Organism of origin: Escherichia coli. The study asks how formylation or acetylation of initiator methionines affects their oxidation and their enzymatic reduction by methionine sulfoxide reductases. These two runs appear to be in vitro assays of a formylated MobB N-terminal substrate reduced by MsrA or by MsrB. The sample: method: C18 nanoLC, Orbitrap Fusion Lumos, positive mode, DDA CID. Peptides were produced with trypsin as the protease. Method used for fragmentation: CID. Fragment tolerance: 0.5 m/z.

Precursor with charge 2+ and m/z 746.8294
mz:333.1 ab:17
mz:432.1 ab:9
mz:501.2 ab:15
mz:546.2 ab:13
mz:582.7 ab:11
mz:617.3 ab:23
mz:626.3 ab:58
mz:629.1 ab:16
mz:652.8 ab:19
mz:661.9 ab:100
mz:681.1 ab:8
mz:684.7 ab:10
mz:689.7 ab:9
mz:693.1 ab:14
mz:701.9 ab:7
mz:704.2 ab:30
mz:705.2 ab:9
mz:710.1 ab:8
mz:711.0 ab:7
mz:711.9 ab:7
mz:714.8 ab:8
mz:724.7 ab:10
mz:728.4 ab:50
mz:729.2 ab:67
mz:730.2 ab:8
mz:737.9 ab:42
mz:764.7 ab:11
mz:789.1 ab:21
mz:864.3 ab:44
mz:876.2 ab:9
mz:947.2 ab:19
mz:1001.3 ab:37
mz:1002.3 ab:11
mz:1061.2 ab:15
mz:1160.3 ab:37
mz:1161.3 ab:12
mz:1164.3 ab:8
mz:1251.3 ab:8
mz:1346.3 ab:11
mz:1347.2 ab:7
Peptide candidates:
  GIASM[Dioxidation]HC[Carbamidomethyl]SANVGEK (confidence 0.90)
Modifications: dioxidation on M5 and carbamidomethylation on C7
Elemental formula: C58H97N19O23S2
Theoretical neutral mass: 1491.6446 Da
Precursor error: -0.2 ppm
Matched intensity: 73%
Protein: Phosphoenolpyruvate carboxykinase (ATP) (pckA, P22259)
Location: 227-240
Ions assigned:
333.1 → y3
432.1 → y4
546.2 → y5
617.3 → y6
704.2 → y7
864.3 → y8
1001.3 → y9
501.2 → y9(2+)
1164.3 → y10
582.7 → y10(2+)
1251.3 → y11
626.3 → y11(2+)
661.9 → y12(2+)
629.1 → b6
789.1 → b7
876.2 → b8
947.2 → b9
1061.2 → b10
1160.3 → b11
1346.3 → b13
652.8 → y12-H2O(2+)
737.9 → precursor-H2O(2+)
705.2 → y7 13C
1002.3 → y9 13C
1161.3 → b11 13C
1347.2 → b13 13C